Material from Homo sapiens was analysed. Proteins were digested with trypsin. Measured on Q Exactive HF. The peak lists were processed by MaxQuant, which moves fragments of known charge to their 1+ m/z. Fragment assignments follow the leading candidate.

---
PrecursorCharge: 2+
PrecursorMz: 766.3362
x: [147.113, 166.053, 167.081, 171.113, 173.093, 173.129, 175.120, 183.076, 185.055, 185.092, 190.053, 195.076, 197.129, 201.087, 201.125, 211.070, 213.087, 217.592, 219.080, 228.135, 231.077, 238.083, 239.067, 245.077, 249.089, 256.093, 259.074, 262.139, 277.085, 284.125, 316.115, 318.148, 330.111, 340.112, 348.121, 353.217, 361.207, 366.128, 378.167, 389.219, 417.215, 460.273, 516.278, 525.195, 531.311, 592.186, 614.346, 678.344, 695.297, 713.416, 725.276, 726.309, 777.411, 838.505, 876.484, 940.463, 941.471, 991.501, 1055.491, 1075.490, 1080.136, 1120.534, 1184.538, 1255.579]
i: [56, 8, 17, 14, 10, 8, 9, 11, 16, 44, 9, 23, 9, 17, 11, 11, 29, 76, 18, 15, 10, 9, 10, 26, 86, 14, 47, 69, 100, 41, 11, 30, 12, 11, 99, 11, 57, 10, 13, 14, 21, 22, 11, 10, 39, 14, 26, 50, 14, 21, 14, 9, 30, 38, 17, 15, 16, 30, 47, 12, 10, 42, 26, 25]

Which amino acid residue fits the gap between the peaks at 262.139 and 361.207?
With a residue mass of 99.068, valine (V) matches the gap of 99.068.

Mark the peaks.
y1 +K = 147.113, y2 +D = 262.139, y3 +V = 361.207, y4 +V = 460.273, y5 +A = 531.311, y6 +M[+15.9949] = 678.344, y7 +V = 777.411, y7²⁺ = 389.219, y8 +Y = 940.463, y9 +D = 1055.491, y10 +E = 1184.538, y11 +A = 1255.579, b2 +M[+15.9949]E = 277.085, b3 +A = 348.121, b5 +ED = 592.186, y6-CH4SO = 614.346, y7-CH4SO = 713.416, y9-CH4SO = 991.501, b2-CH4SO = 213.087, b2-H2O = 259.074, b3-H2O = 330.111, a2 = 249.089, int. AV = 171.113, int. EA-CO = 173.093, int. EA-H2O = 183.076, int. EA = 201.087, int. M[+15.9949]A = 219.080, int. ED = 245.077, int. VM[+15.9949]A = 318.148, int. DYV = 378.167, int. VM[+15.9949]AV = 417.215, int. DYVM[+15.9949] = 525.195, y8 M+1 = 941.471

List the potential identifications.
M[+15.9949]EAEDYVM[+15.9949]AVVDK
ID confidence: 99%

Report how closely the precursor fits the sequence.
Error in ppm: -0.2 (calculated m/z 766.3364).

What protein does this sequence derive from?
Microtubule-associated protein 1B (MAP1B, P46821), residues 1039 to 1051.

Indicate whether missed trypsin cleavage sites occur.
None were missed.